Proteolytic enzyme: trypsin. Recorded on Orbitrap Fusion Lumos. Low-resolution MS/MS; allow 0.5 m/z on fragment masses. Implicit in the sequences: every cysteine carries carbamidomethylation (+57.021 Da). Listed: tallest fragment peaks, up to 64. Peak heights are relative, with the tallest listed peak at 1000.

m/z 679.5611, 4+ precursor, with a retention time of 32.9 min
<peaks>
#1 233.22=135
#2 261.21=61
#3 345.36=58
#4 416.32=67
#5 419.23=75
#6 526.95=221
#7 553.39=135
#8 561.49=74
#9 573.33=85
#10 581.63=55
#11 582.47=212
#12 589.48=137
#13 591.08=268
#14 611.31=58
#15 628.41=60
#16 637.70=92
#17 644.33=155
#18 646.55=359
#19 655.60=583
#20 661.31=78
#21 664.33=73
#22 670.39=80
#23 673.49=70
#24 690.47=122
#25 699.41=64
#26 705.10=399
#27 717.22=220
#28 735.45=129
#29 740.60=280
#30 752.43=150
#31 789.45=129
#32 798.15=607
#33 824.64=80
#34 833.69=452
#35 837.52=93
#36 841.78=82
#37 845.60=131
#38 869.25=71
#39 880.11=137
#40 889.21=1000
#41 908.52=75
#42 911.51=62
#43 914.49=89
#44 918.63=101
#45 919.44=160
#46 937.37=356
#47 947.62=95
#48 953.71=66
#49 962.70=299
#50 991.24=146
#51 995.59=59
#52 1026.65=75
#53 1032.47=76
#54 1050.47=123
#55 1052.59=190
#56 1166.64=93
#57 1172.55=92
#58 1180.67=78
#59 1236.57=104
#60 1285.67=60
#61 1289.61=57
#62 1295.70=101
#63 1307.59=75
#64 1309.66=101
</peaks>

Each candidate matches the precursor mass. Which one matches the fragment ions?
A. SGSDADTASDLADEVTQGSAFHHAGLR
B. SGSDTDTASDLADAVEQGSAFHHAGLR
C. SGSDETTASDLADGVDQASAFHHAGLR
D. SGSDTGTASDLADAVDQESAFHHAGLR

Answer: B
The b and y ion matches total 15 for A, 29 for B, 13 for C and 10 for D.

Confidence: 0.99
Peak annotations: y15(2+) at 798.15, y12(2+) at 655.60, y16(2+) at 833.69, y13(2+) at 705.10, b10 at 937.37, y14(2+) at 740.60, y11(2+) at 591.08, b8-H2O at 717.22, y10 at 1052.59, b10-H2O at 919.44, y19(2+) at 991.24, y5 at 553.39, b8 at 735.45, b11 at 1050.47, y6 at 690.47, b13 at 1236.57, y12 at 1309.66, y18(2+) at 947.62, y7 at 837.52, y16-H2O(2+) at 824.64, y19(3+) at 661.31, y11 at 1180.67, b11-H2O at 1032.47, b14 at 1307.59, y7(2+) at 419.23, y8 at 908.52, y20(2+) at 1026.65, b7 at 664.33, y6-NH3 at 673.49, y4 at 416.32, y9 at 995.59, y3 at 345.36, b14-H2O at 1289.61